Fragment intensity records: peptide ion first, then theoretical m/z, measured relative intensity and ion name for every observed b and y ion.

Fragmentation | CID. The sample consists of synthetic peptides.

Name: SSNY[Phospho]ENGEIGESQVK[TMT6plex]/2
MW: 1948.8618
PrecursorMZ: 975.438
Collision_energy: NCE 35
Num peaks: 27
376.276 390 y1
475.344 160 y2
532.144 90 b4
559.816 10 y8++
588.327 10 y9++
603.403 120 y3
645.349 30 y10++
661.187 130 b5
690.435 410 y4
775.229 60 b6
819.477 130 y5
831.385 70 y12++
832.251 70 b7
876.499 999 y6
888.406 130 y13++
961.294 110 b8
989.583 340 y7
1074.378 140 b9
1118.625 80 y8
1131.399 30 b10
1175.647 150 y9
1260.442 50 b11
1289.690 70 y10
1347.474 20 b12
1418.732 30 y11
1475.532 20 b13
1574.601 40 b14

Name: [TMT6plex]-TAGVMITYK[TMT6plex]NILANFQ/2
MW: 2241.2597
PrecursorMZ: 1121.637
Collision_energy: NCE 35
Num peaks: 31
331.218 20 b1
402.255 30 b2
459.276 80 b3
558.345 140 b4
592.309 10 y5
689.385 180 b5
712.423 90 b9++
720.906 10 y10++
769.444 360 b10++
802.469 170 b6
819.436 10 y7
825.986 559 b11++
882.528 879 b12++
903.517 90 b7
918.047 749 b13++
975.068 999 b14++
1048.603 889 b15++
1066.580 40 b8
1176.694 70 y8
1339.757 80 y9
1423.838 140 b9
1440.805 150 y10
1537.881 60 b10
1553.889 60 y11
1650.965 70 b11
1684.929 80 y12
1764.049 50 b12
1783.998 20 y13
1835.087 30 b13
1841.019 30 y14
1912.056 30 y15

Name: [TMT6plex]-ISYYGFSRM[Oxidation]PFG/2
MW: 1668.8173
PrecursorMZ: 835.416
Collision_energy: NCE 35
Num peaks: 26
320.160 130 y3
343.254 500 b1
429.202 30 y7++
430.286 180 b2
457.713 30 y8++
467.196 40 y4
593.350 270 b3
602.322 999 b8++
620.776 20 y10++
623.297 50 y5
675.839 699 b9++
710.329 170 y6
724.366 50 b10++
756.413 529 b4
797.900 569 b11++
813.434 290 b5
857.397 50 y7
914.419 280 y8
960.503 370 b6
1047.535 140 b7
1077.482 290 y9
1203.636 300 b8
1240.546 130 y10
1327.578 539 y11
1350.671 80 b9
1447.724 40 b10

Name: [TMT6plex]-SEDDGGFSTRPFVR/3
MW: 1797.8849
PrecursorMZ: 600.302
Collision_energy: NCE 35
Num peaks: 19
175.119 20 y1
317.202 10 b1
388.232 10 y6++
431.748 20 y7++
446.245 40 b2
505.283 30 y8++
518.309 130 y4
561.272 200 b3
562.304 999 y10++
619.817 290 y11++
641.299 80 b10++
676.299 380 b4
677.331 120 y12++
733.320 30 b5
741.852 20 y13++
763.360 90 b12++
790.342 120 b6
812.894 280 b13++
937.410 30 b7

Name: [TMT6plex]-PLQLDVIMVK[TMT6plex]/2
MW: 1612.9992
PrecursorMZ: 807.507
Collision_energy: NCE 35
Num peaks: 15
376.276 749 y1
440.307 250 b2
475.344 500 y2
568.366 749 b3
606.385 999 y3
681.450 250 b4
719.469 749 y4
796.477 999 b5
818.537 500 y5
895.545 500 b6
933.564 500 y6
1008.629 500 b7
1046.648 500 y7
1139.670 250 b8
1238.738 250 b9

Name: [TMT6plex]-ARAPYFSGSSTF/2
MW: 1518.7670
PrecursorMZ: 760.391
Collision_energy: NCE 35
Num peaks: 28
267.134 96 y2
301.207 53 b1
354.166 11 y3
441.198 32 y4
457.308 181 b2
468.269 138 b6++
498.219 53 y5
511.785 213 b7++
528.346 117 b3
540.295 202 b8++
583.811 574 b9++
585.251 74 y6
610.291 11 y11++
625.398 21 b4
627.327 988 b10++
677.851 999 b11++
732.320 74 y7
788.462 213 b5
895.383 11 y8
935.530 340 b6
992.436 170 y9
1022.562 191 b7
1063.473 96 y10
1079.583 159 b8
1166.616 213 b9
1219.574 74 y11
1253.648 191 b10
1354.695 32 b11